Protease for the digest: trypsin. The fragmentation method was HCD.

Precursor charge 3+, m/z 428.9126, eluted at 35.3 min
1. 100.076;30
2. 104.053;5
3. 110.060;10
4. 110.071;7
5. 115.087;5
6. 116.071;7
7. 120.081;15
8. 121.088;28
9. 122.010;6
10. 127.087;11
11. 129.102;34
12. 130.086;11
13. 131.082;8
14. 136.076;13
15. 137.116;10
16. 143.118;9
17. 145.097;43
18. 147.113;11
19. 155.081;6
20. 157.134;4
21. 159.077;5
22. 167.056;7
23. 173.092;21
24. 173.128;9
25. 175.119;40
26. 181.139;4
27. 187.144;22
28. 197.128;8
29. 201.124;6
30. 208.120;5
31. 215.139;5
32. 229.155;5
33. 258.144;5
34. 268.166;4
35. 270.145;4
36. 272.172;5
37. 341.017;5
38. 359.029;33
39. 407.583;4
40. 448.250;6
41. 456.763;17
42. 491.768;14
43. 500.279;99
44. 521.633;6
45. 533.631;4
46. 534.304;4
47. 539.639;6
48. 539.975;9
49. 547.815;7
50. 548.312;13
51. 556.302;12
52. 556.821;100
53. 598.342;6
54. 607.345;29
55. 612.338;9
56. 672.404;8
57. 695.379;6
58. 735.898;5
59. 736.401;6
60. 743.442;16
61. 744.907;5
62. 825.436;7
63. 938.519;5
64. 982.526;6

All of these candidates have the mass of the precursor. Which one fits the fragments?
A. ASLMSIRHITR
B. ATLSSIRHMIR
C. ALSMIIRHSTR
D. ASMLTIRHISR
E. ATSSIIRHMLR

It is B, ATLSSIRHMIR.

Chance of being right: 99%
Assignments:
mz,ion
104.053,M immonium
110.071,H immonium
145.097,a2
155.081,b2-H2O
173.092,b2
173.128,internal-LS-CO
175.119,y1
187.144,internal-TL-CO
197.128,internal-TL-H2O
201.124,internal-LS
215.139,internal-TL
268.166,b3-H2O
270.145,y4-NH3²⁺
448.250,y7-NH3²⁺
456.763,y7²⁺
491.768,y8-NH3²⁺
500.279,y8²⁺
547.815,y9-H2O²⁺
548.312,y9-NH3²⁺
556.302,y4
556.821,y9²⁺
598.342,y10-H2O²⁺
607.345,y10²⁺
695.379,y5-NH3
982.526,y8-NH3